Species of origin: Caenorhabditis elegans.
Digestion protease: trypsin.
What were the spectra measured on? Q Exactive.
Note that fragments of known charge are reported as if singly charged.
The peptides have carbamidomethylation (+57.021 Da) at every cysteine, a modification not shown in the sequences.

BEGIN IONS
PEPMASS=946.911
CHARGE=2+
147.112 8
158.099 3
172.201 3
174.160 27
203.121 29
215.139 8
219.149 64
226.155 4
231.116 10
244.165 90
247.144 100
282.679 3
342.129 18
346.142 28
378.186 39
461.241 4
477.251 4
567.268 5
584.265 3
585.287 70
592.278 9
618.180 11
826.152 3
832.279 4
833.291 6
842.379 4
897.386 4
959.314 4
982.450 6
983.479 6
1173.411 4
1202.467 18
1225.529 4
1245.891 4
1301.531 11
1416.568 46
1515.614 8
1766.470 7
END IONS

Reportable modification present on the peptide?
Yes, the peptide is modified: deamidation on N5.

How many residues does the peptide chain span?
Its length is 16 residues.

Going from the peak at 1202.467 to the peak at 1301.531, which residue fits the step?
A residue mass of 99.068, that of valine (V), matches the observed gap of 99.064.

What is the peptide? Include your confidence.
* FVMVN[+0.9840]VEDDEEPEDPK (high, 99%)

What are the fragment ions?
y(1)+ (147.112); y(2)+ (244.165); y(5)+ (585.287); y(10)+ (1202.467); y(11)+ (1301.531); y(12)+ (1416.568); y(13)+ (1515.614); b(2)+ (247.144); b(3)+ (378.186); b(4)+ (477.251); b(5)+ (592.278); y(2)-H2O+ (226.155); a(2)+ (219.149); internal-VM-CO (203.121); internal-VM (231.116); internal-PED (342.129); internal-MVN[+0.9840] (346.142)

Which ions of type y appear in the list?
y1, y2, y5, y10, y11, y12 and y13.

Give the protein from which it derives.
Thioredoxin domain-containing protein (txdc-12.2, Q9N5S7), residues 88 to 103.